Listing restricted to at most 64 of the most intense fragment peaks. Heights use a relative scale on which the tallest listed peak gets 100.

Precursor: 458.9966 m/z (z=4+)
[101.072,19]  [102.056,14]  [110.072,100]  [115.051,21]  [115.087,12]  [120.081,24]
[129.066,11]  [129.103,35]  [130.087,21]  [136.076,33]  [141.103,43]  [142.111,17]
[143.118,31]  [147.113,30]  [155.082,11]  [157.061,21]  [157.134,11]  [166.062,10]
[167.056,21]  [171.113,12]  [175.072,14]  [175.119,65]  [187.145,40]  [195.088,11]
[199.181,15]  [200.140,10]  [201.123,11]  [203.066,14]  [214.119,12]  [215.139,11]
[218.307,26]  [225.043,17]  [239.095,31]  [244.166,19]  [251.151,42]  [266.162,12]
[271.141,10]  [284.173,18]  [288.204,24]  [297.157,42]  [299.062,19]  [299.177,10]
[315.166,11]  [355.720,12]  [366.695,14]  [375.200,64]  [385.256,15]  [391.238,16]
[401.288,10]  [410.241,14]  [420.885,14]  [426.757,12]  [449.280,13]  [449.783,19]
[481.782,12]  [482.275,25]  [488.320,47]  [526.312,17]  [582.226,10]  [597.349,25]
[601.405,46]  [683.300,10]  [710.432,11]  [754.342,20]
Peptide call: SDIHTEAVQAALAK[+114.0429]HK
Estimated confidence: very strong
Calculated monoisotopic mass: 1831.9541 Da
Matched intensity: 32%
Bonds covered: 10 of 15
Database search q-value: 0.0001
Order not shown by the fragments: S1-D2, I3-E6, V8-Q9
Peaks accounted for: 110.072 = imm. H, 129.103 = y1-H2O, 147.113 = y1, 482.275 = y8-NH3++, 597.349 = y4, 130.087 = y1-NH3, 754.342 = b7, 101.072 = imm. Q, 284.173 = y2, 526.312 = y3, 391.238 = y6++, 102.056 = imm. E, 203.066 = b2, 175.072 = a2, 426.757 = y7++, 266.162 = y2-H2O, 355.720 = y5++, 710.432 = y5, 683.300 = b6, 299.177 = y4++, 271.141 = internal-QAA

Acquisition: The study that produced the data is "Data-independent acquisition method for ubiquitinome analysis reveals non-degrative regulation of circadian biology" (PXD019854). The biological material was derived from Homo sapiens. Recorded for this sample: strain: U2OS; material: cells; treatment: MG132 (proteasome inhibitor); dose: 10 µM; time: 4 h; medium: DMEM with 10% fetal bovine serum; extract: diGly (K-ε-GG) antibody enrichment; fraction: pool P2. Enzyme: trypsin. Run on Q Exactive, fragmented with HCD.